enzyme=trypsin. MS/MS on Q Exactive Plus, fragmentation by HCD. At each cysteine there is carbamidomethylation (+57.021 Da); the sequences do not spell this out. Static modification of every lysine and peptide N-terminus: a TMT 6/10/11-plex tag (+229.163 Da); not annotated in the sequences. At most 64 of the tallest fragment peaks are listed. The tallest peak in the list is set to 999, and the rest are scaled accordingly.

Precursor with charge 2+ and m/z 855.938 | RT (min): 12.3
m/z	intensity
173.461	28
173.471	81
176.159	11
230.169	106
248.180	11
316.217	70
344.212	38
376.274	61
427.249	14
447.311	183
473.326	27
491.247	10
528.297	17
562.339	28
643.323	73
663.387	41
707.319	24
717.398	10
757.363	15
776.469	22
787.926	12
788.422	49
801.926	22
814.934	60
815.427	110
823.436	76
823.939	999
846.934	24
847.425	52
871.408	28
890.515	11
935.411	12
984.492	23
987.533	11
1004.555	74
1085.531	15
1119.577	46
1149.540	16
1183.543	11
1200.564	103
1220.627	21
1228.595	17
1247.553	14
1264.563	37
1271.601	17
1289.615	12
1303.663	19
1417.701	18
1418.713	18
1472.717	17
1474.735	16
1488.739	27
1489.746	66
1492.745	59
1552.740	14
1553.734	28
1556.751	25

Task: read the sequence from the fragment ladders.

Given a precursor m/z of 855.938 and a charge of 2+, the neutral mass equals 1709.861 Da.

The y ladder begins at 19.018 (water plus a proton) and is read from the C-terminus:
y1 376.274: +357.256 = K(+229.16)
y2 447.311: +71.037 = A
y3 562.339: +115.028 = D
y4 663.387: +101.048 = T
y5 776.469: +113.082 = L/I
y6 890.515: +114.046 = N
y7 1004.555: +114.040 = N
y8 1119.577: +115.022 = D
y9 1220.627: +101.050 = T
The whole peptide (MH+) lies 490.24 above the last y ion, matching possibly C(+57.02) + T, or M(+15.99) + N, after taking off the terminal +229.16 (order not shown)

b series (read from the N-terminus; start 1.007, a proton):
b1 344.212: +343.205 = N with the terminal +229.16
b2 491.247: +147.035 = M(+15.99)
b4 707.319: +216.072 = possibly D + T, or E + S (order not shown)
b6 935.411: +228.092 = possibly D + L/I, or E + V, or M + P, or N + N (order not shown)
b8 1149.540: +214.129 = possibly L/I + T (order not shown)
b9 1264.563: +115.023 = D
How far from the last b ion to MH+ minus water? 428.30 = possibly A + K(+229.16) (order not shown)

Peptide matched to the spectrum: NM(+15.99)TDNNLTDAK, computed mass 1709.866 Da. The mass differences alone cannot distinguish L from I.

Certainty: high, 99%
Peak labels:
mz,ion
823.939,precursor-CH4SO^2+
447.311,y2
230.169,cleaved tag
1200.564,b9-CH4SO
1004.555,y7
643.323,b4-CH4SO
316.217,a1
376.274,y1
847.425,precursor-NH3^2+
1119.577,y8
663.387,y4
344.212,b1
1264.563,b9
562.339,y3
871.408,b6-CH4SO
846.934,precursor-H2O^2+
707.319,b4
984.492,b7-CH4SO
776.469,y5
1220.627,y9
1303.663,y10-CH4SO
1271.601,b10-CH4SO
528.297,b3-CH4SO
1149.540,b8
757.363,b5-CH4SO
427.249,b2-CH4SO
935.411,b6
890.515,y6
987.533,y7-NH3
491.247,b2